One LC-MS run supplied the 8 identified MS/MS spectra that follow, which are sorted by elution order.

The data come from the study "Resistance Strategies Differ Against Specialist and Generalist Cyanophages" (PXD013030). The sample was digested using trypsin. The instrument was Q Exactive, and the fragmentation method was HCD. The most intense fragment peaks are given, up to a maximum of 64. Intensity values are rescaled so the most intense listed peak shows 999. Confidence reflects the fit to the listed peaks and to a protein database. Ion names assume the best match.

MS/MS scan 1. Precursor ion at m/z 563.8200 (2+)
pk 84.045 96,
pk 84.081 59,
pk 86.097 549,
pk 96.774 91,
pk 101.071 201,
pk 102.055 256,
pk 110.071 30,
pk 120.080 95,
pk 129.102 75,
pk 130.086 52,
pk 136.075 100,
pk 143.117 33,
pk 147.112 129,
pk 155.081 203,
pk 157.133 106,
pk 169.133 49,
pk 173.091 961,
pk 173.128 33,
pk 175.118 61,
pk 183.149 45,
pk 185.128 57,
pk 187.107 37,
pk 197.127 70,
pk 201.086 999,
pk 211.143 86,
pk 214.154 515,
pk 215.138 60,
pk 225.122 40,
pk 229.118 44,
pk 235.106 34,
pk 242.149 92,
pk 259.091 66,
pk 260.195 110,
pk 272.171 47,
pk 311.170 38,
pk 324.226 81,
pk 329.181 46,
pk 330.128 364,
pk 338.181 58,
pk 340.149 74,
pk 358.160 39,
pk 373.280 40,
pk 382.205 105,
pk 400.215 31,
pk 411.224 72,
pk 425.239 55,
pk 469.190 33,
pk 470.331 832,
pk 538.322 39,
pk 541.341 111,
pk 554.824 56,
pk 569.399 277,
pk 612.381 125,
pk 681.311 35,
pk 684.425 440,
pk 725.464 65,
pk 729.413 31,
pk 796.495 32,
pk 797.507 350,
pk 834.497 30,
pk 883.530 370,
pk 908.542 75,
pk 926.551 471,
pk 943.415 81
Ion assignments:
ion	m/z
y(1)	147.112
y(2)	260.195
y(3)	373.280
y(4)	470.331
y(5)	569.399
y(6)	684.425
y(7)	797.507
y(8)	926.551
b(2)	201.086
b(3)	330.128
y(1)-H2O	129.102
y(1)-NH3	130.086
y(8)-H2O	908.542
a(2)	173.091
internal-VP-CO	169.133
internal-PL-CO	183.149
internal-VP	197.127
internal-PL	211.143
internal-LD	229.118
internal-EE	259.091
internal-PLL	324.226
internal-ELD-H2O	340.149
internal-ELD	358.160
internal-LDVP	425.239
imm E-H2O	84.045
imm K-NH3	84.081
imm L/I	86.097
imm E	102.055
Peptide: AEELDVPLLK
Certainty: 99%
Precursor error: -2.4 ppm

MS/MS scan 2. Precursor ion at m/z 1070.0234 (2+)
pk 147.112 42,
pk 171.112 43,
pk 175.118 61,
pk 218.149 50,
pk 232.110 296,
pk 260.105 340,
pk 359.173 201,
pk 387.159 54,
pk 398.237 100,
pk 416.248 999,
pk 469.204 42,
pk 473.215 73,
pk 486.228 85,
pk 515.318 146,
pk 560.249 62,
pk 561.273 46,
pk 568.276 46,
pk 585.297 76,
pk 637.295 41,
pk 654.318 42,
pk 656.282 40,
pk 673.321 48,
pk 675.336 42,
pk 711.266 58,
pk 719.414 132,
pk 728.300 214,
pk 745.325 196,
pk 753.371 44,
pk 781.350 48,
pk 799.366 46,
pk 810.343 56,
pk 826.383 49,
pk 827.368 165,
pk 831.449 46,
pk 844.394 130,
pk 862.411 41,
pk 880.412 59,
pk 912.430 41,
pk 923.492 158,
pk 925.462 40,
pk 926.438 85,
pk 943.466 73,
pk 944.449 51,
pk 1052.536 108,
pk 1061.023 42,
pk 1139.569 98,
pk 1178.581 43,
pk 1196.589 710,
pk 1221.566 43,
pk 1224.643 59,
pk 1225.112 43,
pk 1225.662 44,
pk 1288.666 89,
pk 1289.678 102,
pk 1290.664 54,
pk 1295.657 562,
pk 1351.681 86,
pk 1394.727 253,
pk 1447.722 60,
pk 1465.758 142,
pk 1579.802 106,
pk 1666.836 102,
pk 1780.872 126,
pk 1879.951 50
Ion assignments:
ion	m/z
y(1)	147.112
y(2)	218.149
y(4)	416.248
y(5)	515.318
y(9)	923.492
y(10)	1052.536
y(11)	1139.569
y(12)	1196.589
y(13)	1295.657
y(14)	1394.727
y(15)	1465.758
y(16)	1579.802
y(17)	1666.836
y(18)	1780.872
y(19)	1879.951
b(2)	260.105
b(3)	359.173
b(4)	473.215
b(5)	560.249
b(7)	745.325
b(8)	844.394
b(9)	943.466
y(4)-H2O	398.237
y(12)-H2O	1178.581
b(6)-H2O	656.282
b(7)-NH3	728.300
b(8)-H2O	826.383
b(8)-NH3	827.368
b(9)-NH3	926.438
a(2)	232.110
p-H2O^2	1061.023
internal-AV	171.112
internal-NSNA	387.159
Peptide: C[+57.0215]VVNSNAVVGSEGFGFVPTAK
Certainty: 99%
Precursor error: -6.7 ppm

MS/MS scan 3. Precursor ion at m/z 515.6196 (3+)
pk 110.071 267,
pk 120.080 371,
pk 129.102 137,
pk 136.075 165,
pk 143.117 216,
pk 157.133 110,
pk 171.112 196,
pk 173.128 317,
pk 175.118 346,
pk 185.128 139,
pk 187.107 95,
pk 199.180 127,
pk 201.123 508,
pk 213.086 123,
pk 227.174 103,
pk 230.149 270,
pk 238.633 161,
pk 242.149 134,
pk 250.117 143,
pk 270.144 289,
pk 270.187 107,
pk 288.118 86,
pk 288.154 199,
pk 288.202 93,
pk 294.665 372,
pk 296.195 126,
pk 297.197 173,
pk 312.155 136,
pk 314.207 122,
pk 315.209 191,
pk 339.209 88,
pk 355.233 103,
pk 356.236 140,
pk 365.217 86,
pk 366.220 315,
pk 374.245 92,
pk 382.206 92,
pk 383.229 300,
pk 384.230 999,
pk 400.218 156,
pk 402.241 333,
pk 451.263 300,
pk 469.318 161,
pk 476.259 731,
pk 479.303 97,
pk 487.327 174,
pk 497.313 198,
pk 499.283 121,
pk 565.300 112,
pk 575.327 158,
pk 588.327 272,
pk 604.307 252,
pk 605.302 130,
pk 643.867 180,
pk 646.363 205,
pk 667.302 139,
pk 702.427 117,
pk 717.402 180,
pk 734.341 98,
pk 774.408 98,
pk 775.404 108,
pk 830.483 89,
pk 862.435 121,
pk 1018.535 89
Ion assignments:
ion	m/z
y(1)	175.118
y(4)	476.259
y(4)^2	238.633
y(5)	575.327
y(6)	646.363
y(7)	775.404
y(8)	862.435
b(2)	187.107
b(5)	400.218
b(6)	499.283
b(5)-H2O	382.206
a(3)	230.149
internal-AAV	242.149
internal-ASE	288.118
internal-AAVL	355.233
imm F	120.080
Peptide: VSAAAVLASEAVPGFR
Certainty: 99%
Precursor error: +0.7 ppm

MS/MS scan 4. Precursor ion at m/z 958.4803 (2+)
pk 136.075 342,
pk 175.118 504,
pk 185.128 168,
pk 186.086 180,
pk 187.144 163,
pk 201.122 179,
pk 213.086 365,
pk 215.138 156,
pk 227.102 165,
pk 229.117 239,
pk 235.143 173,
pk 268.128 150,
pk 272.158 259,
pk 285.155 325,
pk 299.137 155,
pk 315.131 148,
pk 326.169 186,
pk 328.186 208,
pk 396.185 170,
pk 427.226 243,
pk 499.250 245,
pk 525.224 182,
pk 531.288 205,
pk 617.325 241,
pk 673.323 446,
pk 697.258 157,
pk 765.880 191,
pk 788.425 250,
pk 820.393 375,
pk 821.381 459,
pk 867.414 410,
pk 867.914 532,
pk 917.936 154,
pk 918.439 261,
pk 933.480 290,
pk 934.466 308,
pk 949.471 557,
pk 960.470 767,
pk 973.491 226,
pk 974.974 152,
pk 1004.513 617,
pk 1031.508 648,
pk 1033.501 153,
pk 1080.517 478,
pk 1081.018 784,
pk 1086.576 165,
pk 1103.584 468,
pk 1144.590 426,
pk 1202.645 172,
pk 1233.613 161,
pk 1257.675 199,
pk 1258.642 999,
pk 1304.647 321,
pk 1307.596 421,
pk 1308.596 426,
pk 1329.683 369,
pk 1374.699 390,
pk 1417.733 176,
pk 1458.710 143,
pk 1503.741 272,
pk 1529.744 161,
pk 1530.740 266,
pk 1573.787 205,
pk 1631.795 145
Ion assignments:
ion	m/z
y(1)	175.118
y(6)	673.323
y(7)	820.393
y(8)	933.480
y(9)	1004.513
y(10)	1103.584
y(11)	1202.645
y(13)	1374.699
y(14)	1503.741
y(15)	1631.795
b(2)	186.086
b(3)	285.155
b(3)-NH3	268.128
b(4)-NH3	396.185
b(5)-NH3	525.224
p-H2O^2	949.471
internal-QEG	315.131
Peptide: QGVQEGDVVALFAENSPR
Certainty: 99%
Precursor error: +1.3 ppm

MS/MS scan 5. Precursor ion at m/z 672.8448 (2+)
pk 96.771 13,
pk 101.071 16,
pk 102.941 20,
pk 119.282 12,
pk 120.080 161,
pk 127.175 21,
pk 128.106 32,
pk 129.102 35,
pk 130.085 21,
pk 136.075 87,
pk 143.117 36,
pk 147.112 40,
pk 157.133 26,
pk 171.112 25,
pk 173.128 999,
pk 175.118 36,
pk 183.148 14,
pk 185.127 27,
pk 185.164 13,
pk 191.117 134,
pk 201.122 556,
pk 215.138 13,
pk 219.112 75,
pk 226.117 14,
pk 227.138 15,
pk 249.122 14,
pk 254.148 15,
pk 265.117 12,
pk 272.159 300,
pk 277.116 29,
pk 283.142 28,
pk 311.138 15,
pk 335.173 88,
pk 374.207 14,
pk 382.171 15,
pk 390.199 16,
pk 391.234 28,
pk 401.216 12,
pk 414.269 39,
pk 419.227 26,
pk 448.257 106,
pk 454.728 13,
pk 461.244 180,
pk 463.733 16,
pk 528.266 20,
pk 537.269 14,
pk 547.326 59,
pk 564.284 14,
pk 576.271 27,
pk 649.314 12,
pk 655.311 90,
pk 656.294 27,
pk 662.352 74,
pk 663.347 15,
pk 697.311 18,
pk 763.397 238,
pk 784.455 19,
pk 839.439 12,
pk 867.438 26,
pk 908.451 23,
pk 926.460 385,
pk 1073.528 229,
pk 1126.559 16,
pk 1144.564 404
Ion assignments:
ion	m/z
y(1)	147.112
y(3)	335.173
y(4)	448.257
y(5)	547.326
y(6)	662.352
y(7)	763.397
y(8)	926.460
y(8)^2	463.733
y(9)	1073.528
y(9)^2	537.269
y(10)	1144.564
b(2)	201.122
b(3)	272.159
b(4)	419.227
y(1)-H2O	129.102
y(1)-NH3	130.085
y(8)-H2O	908.451
y(8)-H2O^2	454.728
y(9)-H2O^2	528.266
y(10)-H2O	1126.559
b(3)-H2O	254.148
b(4)-H2O	401.216
b(5)-H2O	564.284
a(2)	173.128
a(4)	391.234
internal-LG-CO	143.117
internal-IA-CO	157.133
internal-LG	171.112
internal-IA	185.127
internal-AF-CO	191.117
internal-AF	219.112
internal-YT	265.117
internal-FY-CO	283.142
internal-FY	311.138
imm F	120.080
imm Y	136.075
Peptide: SIAFYTDVLGMK
Certainty: 99%
Precursor error: -3.3 ppm

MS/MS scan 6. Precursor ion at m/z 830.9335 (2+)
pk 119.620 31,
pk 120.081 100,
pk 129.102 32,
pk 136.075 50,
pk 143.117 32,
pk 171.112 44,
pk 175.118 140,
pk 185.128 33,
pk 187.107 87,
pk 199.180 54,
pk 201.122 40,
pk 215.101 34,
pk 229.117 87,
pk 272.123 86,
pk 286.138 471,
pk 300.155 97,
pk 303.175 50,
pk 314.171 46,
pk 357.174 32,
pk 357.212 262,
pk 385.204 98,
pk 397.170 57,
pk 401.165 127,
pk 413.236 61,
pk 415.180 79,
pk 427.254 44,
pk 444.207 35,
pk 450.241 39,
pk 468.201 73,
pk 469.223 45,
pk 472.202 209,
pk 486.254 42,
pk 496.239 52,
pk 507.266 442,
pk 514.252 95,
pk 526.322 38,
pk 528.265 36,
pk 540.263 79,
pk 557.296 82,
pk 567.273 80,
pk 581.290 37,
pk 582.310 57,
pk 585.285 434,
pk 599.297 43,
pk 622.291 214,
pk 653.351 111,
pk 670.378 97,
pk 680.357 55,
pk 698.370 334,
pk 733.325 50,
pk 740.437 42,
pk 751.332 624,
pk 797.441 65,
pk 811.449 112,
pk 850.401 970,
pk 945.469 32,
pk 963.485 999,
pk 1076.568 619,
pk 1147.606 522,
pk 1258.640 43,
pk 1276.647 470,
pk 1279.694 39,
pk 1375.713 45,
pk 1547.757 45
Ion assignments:
ion	m/z
y(1)	175.118
y(2)	303.175
y(3)	450.241
y(4)	507.266
y(5)	622.291
y(6)	751.332
y(7)	850.401
y(8)	963.485
y(9)	1076.568
y(10)	1147.606
y(11)	1276.647
y(12)	1375.713
y(14)	1547.757
b(2)	171.112
b(3)	286.138
b(4)	385.204
b(5)	514.252
b(6)	585.285
b(7)	698.370
b(8)	811.449
y(6)-H2O	733.325
y(8)-H2O	945.469
y(11)-H2O	1258.640
b(5)-H2O	496.239
b(6)-H2O	567.273
b(7)-H2O	680.357
a(2)	143.117
a(4)	357.212
a(5)	486.254
a(7)	670.378
internal-AL	185.128
internal-DV-CO	187.107
internal-VE-CO	201.122
internal-DV	215.101
internal-VE	229.117
internal-GDV	272.123
internal-VEA	300.155
internal-EAL	314.171
internal-GDVE	401.165
internal-VEAL	413.236
internal-DVEA	415.180
internal-EALL	427.254
imm F	120.081
Peptide: IGDVEALLVEDGFQR
Certainty: 99%
Precursor error: +3.4 ppm

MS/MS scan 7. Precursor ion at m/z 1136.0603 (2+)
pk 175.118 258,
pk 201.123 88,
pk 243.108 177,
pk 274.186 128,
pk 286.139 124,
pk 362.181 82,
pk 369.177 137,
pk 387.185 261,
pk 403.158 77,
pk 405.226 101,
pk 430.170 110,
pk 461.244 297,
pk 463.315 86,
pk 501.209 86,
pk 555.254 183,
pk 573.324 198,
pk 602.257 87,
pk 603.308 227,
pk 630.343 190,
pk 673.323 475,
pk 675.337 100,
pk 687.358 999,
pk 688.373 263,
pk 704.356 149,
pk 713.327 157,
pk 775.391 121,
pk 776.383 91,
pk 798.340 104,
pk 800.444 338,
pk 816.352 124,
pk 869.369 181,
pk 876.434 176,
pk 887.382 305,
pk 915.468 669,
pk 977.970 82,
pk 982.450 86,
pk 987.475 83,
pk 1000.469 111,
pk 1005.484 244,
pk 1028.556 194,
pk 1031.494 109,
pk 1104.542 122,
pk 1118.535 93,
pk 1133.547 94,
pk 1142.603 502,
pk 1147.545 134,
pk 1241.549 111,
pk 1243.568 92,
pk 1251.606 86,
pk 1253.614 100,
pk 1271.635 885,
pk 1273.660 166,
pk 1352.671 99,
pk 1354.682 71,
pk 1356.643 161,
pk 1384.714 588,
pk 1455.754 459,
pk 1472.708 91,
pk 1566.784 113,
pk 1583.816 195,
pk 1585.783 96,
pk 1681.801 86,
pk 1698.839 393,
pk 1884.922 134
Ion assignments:
ion	m/z
y(1)	175.118
y(2)	274.186
y(3)	405.226
y(6)	630.343
y(7)	687.358
y(8)	800.444
y(9)	915.468
y(10)	1028.556
y(11)	1142.603
y(12)	1271.635
y(13)	1384.714
y(14)	1455.754
y(15)	1583.816
y(16)	1698.839
y(17)	1884.922
b(3)	286.139
b(4)	387.185
b(7)	816.352
b(8)	887.382
b(9)	1000.469
b(12)	1356.643
y(12)-H2O	1253.614
y(15)-NH3	1566.784
b(4)-H2O	369.177
b(5)-H2O	555.254
b(7)-H2O	798.340
b(8)-H2O	869.369
b(9)-H2O	982.450
internal-VT	201.123
internal-TWD	403.158
internal-WDQ	430.170
internal-WDQA	501.209
Peptide: ADVTWDQAIENIDIGGPAMVR
Certainty: 99%
Precursor error: +2.6 ppm

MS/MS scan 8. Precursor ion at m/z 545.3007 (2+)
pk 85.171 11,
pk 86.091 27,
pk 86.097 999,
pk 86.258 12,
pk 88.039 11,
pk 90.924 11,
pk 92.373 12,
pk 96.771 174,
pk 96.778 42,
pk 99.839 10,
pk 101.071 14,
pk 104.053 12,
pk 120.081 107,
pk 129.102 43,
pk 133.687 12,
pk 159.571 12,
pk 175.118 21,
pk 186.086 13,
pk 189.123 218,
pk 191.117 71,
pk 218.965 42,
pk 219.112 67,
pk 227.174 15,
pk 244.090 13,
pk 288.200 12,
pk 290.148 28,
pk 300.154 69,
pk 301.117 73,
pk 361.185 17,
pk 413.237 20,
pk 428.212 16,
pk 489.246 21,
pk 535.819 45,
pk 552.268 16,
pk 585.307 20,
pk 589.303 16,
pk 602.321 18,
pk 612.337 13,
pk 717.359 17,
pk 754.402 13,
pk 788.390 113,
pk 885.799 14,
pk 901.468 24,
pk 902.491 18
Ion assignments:
ion	m/z
y(2)	189.123
b(2)	219.112
b(3)	290.148
b(4)	361.185
b(5)	489.246
b(6)	602.321
b(7)	717.359
b(8)	788.390
b(9)	901.468
b(6)-NH3	585.307
a(2)	191.117
internal-LL	227.174
internal-IDA	300.154
internal-IDAL	413.237
internal-AQID	428.212
imm L/I	86.097
imm D	88.039
imm Q	101.071
imm F	120.081
Peptide: AFAAQIDALLG
Certainty: 99%
Precursor error: +0.2 ppm